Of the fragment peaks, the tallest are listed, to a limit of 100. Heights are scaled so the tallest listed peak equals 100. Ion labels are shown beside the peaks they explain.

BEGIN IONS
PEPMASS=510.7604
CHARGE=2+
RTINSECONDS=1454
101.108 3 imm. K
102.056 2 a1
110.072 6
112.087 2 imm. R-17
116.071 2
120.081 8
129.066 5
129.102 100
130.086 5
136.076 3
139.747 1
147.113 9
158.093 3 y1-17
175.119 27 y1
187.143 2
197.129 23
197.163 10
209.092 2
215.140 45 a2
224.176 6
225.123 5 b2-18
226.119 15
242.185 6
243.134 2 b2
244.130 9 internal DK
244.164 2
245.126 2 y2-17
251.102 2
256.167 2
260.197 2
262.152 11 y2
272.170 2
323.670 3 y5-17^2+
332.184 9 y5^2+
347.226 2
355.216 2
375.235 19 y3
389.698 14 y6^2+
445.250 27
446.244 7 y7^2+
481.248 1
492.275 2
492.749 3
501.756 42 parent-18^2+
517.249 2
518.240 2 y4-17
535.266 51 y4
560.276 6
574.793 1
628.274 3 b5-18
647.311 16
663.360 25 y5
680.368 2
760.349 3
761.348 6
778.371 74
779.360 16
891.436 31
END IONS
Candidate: EIDKC(+57.02)LSR [confident, 99%]
Molecular formula: C41H73N13O15S; Calculated mass: 1019.5070 Da; Bond coverage: 7 of 7; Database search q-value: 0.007; Neutral mass: 1019.506 Da

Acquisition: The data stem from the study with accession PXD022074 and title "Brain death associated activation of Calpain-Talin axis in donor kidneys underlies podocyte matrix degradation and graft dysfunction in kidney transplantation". Organism of origin: Homo sapiens. The sample: run type: fraction series; material: kidney cortex biopsy, pooled; fraction: gel slice 15. The peptides come from proteins digested with trypsin. The data come from Q Exactive HF.